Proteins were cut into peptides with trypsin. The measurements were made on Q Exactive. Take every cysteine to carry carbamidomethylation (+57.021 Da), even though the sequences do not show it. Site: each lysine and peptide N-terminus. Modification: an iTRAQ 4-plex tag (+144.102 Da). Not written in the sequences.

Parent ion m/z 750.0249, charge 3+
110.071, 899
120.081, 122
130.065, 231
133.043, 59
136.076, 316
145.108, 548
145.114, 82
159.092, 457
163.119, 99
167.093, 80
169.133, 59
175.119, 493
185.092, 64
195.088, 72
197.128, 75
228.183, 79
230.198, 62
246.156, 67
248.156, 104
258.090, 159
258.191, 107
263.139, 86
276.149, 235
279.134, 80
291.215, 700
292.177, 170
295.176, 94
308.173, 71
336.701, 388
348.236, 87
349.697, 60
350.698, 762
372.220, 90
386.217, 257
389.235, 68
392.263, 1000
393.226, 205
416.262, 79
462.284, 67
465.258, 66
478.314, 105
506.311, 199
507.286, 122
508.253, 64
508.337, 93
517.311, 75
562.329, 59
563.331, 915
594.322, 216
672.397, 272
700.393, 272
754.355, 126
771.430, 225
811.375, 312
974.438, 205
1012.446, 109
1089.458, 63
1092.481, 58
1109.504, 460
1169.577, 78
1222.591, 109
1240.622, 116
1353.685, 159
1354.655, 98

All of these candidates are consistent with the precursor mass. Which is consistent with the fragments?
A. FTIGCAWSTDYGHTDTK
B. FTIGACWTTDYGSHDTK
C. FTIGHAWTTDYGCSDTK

C

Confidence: almost certain, 99%
Matched peaks:
ion	m/z
immonium H	110.071
immonium F	120.081
immonium C(cam)	133.043
immonium Y	136.076
cleaved tag	145.108
immonium W	159.092
internal GH-CO	167.093
internal GH	195.088
y1+	291.215
b1+	292.177
internal IGH	308.173
b5++	350.698
b6++	386.217
y2+	392.263
b2+	393.226
a3+	478.314
b3+	506.311
y3+	507.286
b4+	563.331
y4+	594.322
a5+	672.397
b5+	700.393
y5+	754.355
b6+	771.430
y6+	811.375
y7+	974.438
y8+	1089.458